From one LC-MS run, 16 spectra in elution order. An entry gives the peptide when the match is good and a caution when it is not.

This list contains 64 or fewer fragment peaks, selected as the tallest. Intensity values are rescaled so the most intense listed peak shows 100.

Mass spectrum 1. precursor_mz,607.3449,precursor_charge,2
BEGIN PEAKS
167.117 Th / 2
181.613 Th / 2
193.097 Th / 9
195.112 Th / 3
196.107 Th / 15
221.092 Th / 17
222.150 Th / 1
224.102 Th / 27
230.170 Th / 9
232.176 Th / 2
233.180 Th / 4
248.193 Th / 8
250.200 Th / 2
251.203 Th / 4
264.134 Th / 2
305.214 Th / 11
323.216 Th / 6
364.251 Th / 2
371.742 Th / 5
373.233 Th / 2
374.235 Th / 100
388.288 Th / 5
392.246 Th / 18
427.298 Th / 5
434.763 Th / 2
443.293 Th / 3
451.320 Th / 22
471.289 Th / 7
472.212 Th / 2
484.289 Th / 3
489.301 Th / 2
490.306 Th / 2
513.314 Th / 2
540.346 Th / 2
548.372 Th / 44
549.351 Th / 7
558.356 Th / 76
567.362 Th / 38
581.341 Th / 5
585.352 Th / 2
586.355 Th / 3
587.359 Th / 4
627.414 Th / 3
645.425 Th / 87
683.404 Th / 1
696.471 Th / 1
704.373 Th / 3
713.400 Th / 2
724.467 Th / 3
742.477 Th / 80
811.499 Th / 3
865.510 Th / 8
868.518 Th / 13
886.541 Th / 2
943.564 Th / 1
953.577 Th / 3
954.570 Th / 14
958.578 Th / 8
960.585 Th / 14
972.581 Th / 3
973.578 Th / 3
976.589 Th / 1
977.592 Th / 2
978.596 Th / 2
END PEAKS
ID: unassigned

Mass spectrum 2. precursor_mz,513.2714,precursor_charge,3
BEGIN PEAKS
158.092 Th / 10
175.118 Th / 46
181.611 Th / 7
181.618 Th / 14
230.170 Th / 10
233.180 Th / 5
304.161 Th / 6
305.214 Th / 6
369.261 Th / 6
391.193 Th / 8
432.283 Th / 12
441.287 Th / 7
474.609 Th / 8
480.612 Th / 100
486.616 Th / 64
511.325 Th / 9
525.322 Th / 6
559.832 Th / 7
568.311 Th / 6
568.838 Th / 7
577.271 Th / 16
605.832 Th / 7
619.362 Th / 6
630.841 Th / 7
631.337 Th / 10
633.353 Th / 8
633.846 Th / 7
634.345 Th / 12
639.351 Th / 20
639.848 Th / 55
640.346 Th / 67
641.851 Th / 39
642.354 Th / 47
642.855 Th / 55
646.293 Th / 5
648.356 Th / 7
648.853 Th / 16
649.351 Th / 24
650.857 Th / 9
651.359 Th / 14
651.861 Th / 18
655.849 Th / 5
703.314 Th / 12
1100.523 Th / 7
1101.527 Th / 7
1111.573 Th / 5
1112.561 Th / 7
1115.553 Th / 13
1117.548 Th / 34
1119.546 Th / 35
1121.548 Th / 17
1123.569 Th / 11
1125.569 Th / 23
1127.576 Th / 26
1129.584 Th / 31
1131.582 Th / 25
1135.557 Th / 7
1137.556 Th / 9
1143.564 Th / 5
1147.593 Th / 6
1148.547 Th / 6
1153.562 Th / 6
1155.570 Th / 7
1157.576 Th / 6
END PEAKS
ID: (+304.21)-K(+304.21)GS(+79.97)WSER (leaning, 80%); or another sequence or form (doubtful, 20%)
Peak annotations:
m/z 158.092: y1-17
m/z 175.118: y1
m/z 304.161: y2
m/z 305.214: intact tag
m/z 369.261: b1^2+
m/z 391.193: y3
m/z 432.283: b3-98^2+
m/z 480.612: parent-98^3+
m/z 525.322: b4-98^2+
m/z 568.838: b5-98^2+
m/z 577.271: y4
m/z 633.353: b6-98^2+
m/z 646.293: y5-98
m/z 703.314: y6-98

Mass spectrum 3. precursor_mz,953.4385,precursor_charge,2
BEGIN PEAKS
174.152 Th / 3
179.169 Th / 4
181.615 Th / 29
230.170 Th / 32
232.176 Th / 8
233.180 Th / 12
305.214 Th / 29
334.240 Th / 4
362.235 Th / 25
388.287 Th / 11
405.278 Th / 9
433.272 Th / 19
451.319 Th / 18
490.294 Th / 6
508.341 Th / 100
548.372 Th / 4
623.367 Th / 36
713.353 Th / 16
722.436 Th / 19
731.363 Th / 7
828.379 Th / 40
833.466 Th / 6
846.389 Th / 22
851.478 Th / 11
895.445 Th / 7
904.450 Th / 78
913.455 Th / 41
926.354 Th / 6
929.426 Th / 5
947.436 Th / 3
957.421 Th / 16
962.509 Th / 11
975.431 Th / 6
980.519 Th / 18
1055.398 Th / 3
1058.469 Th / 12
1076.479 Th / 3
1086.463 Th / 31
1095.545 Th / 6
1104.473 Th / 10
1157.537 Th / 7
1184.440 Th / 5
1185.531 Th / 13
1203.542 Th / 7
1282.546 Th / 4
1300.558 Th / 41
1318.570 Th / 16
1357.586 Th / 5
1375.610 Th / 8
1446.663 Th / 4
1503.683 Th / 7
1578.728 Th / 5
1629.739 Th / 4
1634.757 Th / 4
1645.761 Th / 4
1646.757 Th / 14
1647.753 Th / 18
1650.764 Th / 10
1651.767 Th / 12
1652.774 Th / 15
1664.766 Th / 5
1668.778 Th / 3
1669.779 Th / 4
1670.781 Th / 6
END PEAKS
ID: unidentified

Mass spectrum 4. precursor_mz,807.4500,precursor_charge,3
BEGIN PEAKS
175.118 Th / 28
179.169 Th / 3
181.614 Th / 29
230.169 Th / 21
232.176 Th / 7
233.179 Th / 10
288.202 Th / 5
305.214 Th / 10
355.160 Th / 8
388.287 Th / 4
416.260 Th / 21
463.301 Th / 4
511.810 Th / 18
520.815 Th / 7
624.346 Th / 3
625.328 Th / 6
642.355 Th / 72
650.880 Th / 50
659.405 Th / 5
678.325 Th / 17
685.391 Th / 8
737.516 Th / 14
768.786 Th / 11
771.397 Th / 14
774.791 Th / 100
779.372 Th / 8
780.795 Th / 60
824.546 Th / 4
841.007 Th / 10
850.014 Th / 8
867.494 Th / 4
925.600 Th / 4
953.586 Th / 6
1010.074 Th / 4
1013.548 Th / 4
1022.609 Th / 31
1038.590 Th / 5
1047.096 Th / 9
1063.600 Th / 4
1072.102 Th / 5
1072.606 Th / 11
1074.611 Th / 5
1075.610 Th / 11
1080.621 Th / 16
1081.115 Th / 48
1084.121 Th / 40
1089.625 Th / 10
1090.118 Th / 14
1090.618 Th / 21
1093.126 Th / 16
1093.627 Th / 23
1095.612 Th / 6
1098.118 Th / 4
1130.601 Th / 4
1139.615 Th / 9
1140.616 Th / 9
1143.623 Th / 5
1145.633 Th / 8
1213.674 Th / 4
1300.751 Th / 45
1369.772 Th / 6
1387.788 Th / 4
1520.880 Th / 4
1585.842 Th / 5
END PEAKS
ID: unknown

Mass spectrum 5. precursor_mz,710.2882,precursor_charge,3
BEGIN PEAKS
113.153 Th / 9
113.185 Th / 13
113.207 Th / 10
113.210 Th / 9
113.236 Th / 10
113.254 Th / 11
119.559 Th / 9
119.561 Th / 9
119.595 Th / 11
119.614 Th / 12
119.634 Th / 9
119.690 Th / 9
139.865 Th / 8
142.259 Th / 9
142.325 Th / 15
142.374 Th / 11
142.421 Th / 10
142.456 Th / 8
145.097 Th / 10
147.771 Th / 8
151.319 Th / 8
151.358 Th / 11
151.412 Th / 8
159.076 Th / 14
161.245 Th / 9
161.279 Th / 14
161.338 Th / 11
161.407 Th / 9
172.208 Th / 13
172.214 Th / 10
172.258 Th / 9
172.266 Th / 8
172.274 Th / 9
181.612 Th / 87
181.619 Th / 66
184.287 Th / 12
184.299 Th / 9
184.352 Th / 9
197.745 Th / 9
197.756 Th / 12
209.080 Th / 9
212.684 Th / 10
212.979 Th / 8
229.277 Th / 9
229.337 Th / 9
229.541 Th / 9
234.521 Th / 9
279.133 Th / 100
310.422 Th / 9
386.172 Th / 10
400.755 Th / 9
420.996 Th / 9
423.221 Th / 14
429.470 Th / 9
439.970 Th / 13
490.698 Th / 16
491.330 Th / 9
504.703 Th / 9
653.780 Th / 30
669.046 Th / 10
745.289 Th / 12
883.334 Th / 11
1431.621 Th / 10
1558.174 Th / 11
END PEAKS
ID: (+304.21)-S(+79.97)PSS(+79.97)EDDRDERESR (doubtful, 20%); or (+304.21)-S(+79.97)PS(+79.97)SEDDRDERESR (doubtful, 5%); or (+304.21)-S(+79.97)PSSEDDRDERES(+79.97)R (doubtful, 5%); or (+304.21)-SPS(+79.97)S(+79.97)EDDRDERESR (doubtful, 5%); or another sequence or form (leaning, 65%)
The site of the modification is ambiguous.
Peak annotations, taking the likeliest candidate:
m/z 653.780: y10^2+

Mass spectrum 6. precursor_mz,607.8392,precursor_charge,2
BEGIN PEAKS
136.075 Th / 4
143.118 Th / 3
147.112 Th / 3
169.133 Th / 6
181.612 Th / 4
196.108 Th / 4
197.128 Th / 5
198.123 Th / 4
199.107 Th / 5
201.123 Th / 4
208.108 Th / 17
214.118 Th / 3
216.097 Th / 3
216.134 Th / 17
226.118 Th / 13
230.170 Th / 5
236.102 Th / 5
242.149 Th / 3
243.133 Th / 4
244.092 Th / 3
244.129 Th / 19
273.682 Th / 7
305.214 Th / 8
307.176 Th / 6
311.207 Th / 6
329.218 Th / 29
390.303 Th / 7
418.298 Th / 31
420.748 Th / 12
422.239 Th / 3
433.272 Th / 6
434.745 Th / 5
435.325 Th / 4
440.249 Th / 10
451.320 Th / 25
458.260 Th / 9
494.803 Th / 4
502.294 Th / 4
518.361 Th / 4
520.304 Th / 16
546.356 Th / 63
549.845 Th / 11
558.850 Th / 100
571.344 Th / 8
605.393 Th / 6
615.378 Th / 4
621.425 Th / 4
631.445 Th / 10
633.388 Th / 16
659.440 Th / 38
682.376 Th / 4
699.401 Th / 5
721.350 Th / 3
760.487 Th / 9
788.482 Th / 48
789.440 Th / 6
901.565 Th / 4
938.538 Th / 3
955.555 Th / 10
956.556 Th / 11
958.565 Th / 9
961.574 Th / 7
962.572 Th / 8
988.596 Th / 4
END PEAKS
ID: no confident match

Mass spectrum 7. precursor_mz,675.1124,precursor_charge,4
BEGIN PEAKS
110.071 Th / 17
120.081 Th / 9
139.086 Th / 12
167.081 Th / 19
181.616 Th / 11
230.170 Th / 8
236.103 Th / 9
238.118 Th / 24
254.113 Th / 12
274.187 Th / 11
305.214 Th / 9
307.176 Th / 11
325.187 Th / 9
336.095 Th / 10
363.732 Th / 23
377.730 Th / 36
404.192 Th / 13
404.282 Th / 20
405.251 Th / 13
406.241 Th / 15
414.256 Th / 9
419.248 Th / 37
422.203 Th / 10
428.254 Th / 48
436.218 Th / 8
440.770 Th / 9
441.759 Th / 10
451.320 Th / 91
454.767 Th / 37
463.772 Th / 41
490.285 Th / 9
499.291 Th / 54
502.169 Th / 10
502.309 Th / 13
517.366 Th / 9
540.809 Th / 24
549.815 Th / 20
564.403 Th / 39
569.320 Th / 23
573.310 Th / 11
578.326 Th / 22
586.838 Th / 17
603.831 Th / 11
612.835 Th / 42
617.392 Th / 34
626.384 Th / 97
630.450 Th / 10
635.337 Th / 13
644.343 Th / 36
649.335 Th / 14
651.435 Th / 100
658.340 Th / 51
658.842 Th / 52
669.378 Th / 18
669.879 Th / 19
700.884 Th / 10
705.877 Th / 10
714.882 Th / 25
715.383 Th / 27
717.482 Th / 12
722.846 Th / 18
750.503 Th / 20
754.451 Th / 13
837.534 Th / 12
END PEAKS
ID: unknown

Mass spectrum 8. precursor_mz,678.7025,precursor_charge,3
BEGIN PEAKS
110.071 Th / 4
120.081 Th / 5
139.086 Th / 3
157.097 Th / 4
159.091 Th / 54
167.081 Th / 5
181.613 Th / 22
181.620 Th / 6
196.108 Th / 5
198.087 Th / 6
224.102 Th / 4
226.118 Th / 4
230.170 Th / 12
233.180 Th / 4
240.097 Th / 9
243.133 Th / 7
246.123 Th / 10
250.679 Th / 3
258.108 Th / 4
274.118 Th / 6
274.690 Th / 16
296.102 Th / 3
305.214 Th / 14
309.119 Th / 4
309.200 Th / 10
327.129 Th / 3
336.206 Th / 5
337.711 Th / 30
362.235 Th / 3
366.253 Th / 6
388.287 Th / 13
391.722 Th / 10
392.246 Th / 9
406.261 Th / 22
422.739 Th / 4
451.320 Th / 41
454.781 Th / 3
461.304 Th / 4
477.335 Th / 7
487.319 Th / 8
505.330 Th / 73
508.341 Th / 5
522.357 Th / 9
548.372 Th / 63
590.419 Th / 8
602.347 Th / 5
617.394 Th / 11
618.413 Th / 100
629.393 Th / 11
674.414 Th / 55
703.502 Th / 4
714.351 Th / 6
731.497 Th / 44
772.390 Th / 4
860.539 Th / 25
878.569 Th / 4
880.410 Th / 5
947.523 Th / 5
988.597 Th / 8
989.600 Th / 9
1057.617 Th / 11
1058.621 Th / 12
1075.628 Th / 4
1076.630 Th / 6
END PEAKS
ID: no reliable match

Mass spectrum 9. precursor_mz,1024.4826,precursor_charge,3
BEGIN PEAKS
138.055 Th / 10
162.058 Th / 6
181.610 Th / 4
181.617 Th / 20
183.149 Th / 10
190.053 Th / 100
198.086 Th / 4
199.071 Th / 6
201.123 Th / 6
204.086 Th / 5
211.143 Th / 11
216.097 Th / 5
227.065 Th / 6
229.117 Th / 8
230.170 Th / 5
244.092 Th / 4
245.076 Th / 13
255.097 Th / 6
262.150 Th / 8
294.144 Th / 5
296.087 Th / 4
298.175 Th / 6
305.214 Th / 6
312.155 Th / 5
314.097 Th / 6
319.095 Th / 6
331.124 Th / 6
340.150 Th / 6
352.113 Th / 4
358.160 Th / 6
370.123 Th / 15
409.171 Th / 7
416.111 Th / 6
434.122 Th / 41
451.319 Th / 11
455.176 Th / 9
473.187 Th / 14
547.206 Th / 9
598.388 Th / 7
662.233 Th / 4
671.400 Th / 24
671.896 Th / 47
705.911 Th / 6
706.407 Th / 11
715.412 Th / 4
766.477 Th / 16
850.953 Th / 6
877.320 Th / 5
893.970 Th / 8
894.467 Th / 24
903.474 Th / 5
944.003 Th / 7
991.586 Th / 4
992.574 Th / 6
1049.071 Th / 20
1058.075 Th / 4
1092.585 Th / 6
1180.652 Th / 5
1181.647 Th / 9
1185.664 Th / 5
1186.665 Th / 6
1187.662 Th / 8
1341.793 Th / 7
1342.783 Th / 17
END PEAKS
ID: no confident match

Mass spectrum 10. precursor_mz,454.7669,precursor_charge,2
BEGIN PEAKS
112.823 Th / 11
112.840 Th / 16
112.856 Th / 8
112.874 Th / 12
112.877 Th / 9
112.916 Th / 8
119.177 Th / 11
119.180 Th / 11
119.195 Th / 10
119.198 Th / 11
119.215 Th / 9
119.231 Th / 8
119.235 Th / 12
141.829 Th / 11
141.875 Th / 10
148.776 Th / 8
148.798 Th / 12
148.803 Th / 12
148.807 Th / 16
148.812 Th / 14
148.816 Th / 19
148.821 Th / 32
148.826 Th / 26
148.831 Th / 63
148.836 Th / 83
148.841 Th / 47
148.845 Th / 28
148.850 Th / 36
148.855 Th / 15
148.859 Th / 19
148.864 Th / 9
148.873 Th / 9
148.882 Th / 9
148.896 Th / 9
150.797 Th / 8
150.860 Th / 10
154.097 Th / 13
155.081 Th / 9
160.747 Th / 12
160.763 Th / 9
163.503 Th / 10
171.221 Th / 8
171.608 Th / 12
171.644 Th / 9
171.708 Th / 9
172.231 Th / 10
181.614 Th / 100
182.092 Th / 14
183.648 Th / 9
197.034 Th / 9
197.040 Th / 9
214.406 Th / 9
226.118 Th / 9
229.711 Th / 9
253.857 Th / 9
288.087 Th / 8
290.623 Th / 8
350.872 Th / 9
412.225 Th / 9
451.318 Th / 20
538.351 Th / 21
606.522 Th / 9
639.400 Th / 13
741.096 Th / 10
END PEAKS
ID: none found

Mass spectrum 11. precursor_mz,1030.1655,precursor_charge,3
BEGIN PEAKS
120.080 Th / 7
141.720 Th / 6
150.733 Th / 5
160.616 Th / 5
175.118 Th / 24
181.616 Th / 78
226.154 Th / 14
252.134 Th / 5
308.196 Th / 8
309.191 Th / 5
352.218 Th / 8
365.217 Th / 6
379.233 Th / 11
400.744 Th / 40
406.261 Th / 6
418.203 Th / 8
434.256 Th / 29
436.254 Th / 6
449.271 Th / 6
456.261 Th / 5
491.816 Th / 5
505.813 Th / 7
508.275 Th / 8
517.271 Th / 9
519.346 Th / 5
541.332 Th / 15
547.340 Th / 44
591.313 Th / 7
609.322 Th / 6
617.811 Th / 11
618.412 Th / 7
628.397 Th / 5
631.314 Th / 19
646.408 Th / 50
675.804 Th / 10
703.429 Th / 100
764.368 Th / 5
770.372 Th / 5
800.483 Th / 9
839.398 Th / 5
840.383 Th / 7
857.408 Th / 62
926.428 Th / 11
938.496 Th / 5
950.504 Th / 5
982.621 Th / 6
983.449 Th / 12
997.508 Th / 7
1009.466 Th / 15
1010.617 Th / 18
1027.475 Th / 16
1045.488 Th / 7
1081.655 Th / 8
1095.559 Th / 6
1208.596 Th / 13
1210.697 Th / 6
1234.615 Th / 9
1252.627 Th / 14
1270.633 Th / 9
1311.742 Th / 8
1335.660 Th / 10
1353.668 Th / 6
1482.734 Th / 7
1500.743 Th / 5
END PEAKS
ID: no reliable match

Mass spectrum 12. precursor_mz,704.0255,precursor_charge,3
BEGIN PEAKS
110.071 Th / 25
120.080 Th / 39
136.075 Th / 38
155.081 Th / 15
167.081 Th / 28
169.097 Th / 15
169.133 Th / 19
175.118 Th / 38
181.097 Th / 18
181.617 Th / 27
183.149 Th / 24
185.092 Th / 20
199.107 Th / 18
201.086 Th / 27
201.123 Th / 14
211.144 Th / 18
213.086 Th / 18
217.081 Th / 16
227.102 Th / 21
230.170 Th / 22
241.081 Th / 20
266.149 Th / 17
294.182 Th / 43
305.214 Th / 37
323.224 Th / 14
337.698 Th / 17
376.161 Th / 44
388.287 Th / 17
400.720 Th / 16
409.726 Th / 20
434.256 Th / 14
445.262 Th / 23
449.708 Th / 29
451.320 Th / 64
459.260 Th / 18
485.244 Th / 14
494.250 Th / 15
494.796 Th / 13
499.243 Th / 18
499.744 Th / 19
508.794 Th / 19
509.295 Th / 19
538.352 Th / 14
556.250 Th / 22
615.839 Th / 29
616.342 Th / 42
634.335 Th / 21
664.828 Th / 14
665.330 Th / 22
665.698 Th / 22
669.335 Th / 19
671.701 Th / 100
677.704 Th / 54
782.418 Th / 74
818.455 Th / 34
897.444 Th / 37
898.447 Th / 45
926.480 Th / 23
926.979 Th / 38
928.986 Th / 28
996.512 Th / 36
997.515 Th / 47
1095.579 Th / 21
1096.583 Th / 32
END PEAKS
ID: not identified

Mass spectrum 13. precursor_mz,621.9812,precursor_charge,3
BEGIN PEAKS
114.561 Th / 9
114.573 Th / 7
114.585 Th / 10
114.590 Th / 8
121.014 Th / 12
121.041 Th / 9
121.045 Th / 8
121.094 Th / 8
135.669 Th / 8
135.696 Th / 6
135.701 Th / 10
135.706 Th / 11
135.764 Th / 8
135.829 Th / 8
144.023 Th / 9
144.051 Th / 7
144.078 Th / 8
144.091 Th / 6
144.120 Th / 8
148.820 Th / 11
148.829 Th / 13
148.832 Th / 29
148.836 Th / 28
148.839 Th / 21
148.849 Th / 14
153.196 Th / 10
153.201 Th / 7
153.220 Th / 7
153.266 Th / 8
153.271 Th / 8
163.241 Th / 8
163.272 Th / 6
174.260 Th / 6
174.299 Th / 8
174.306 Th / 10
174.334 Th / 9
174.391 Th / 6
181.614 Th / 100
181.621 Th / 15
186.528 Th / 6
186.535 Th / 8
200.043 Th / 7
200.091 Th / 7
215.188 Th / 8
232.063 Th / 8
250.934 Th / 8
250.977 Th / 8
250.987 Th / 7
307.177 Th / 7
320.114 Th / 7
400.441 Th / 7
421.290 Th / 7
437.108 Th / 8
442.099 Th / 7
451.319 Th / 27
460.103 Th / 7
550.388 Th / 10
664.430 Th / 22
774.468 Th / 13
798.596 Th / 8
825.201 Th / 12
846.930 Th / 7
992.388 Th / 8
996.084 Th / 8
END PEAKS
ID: no peptide assigned

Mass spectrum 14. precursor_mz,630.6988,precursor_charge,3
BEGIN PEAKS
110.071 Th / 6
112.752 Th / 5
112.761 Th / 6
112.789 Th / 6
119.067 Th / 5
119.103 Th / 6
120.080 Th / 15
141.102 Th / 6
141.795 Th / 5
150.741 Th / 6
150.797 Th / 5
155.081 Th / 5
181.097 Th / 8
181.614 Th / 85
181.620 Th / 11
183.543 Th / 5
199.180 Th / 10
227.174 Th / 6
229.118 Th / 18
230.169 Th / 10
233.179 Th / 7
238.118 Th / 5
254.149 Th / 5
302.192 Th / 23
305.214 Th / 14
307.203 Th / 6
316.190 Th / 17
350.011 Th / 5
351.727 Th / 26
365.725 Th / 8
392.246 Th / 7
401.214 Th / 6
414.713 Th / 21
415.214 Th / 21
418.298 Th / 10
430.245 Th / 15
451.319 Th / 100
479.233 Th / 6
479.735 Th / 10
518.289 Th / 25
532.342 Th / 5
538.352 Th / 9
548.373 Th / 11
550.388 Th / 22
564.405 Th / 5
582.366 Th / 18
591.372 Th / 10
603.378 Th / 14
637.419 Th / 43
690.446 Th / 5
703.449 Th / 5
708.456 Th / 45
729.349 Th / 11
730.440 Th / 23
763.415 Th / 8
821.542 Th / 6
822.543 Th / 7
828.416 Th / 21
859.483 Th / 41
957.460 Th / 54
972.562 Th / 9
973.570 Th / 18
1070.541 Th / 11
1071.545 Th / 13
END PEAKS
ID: unknown

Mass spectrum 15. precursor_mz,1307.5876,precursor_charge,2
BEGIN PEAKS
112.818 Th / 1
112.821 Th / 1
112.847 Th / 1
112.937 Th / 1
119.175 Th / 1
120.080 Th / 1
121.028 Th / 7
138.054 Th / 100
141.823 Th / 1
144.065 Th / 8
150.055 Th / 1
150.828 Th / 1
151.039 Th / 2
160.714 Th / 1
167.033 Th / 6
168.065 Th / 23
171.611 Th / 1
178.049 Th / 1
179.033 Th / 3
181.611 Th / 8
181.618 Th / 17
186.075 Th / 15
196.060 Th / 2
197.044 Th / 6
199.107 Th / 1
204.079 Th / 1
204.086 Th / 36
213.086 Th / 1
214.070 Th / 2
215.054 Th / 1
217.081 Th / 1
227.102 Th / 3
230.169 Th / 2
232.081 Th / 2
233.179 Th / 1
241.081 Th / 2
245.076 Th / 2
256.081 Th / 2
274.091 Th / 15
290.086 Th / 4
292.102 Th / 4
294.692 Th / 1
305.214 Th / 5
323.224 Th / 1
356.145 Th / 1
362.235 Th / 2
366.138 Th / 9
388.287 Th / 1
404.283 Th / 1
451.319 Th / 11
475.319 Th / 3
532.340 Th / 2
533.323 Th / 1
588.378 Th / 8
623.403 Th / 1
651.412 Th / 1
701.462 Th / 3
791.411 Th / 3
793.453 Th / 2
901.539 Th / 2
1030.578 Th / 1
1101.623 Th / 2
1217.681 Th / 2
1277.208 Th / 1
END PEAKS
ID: no reliable match

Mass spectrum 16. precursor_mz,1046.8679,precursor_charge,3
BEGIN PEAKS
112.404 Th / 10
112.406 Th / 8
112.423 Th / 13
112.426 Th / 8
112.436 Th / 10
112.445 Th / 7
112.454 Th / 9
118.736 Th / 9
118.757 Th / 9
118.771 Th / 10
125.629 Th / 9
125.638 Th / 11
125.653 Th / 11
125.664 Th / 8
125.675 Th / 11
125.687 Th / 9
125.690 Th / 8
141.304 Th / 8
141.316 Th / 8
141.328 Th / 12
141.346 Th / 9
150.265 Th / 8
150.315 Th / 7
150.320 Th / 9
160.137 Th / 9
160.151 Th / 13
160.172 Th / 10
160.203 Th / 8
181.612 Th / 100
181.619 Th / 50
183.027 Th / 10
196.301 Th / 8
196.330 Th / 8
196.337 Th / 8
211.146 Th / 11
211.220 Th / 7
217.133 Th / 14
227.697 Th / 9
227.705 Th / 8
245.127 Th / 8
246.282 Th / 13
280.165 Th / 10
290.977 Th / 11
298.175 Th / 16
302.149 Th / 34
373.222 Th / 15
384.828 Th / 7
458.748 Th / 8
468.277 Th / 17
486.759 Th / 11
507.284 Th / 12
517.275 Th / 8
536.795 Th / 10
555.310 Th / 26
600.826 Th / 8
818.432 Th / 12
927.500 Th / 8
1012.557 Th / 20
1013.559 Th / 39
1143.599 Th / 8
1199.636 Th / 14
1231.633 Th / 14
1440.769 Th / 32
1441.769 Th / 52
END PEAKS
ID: no confident match

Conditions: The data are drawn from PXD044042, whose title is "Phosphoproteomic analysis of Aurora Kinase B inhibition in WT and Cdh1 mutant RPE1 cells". The sample was taken from Homo sapiens. The sample: strain: RPE1; material: cells; tmt mix: wild type and Cdh1 mutant, barasertib and untreated. Peptides were generated by digestion with trypsin. Fragment spectra were generated by HCD and measured on Orbitrap Eclipse.